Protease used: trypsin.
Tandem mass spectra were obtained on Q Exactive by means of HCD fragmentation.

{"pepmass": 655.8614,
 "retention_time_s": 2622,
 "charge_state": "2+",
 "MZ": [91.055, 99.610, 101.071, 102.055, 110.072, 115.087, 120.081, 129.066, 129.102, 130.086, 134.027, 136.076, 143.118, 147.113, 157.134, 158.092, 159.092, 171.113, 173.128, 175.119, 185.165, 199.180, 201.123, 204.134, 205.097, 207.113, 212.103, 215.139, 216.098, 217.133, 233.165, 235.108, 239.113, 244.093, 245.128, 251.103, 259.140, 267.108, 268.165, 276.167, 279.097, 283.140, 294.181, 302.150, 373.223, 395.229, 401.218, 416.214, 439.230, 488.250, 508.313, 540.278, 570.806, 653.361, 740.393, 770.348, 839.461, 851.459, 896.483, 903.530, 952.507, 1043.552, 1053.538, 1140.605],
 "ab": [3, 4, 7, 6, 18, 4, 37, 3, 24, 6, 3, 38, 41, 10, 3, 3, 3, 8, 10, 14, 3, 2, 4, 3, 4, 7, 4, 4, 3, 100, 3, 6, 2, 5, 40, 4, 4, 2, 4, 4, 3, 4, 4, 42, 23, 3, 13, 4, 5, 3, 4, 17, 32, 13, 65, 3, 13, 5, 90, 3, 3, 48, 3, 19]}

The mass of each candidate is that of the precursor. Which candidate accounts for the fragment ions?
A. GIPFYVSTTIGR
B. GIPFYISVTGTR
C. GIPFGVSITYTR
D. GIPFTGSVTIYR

C (GIPFGVSITYTR). Ion matches (b and y): 7 for A, 8 for B, 13 for C and 7 for D.

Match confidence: confident
Peak identities:
217.133: int PF-28
896.483: y8
740.393: y6
1043.552: y9
302.150: int PFG
143.118: a2
245.128: int PF
136.076: Y immonium
120.081: F immonium
570.806: y10^2
1140.605: y10
540.278: y4
175.119: y1
839.461: y7
653.361: y5
401.218: int PFGV
173.128: int SI-28
171.113: b2
439.230: y3
201.123: int SI
276.167: y2
205.097: int FG
215.139: int IT
259.140: y2-17
268.165: b3
488.250: int PFGVS
158.092: y1-17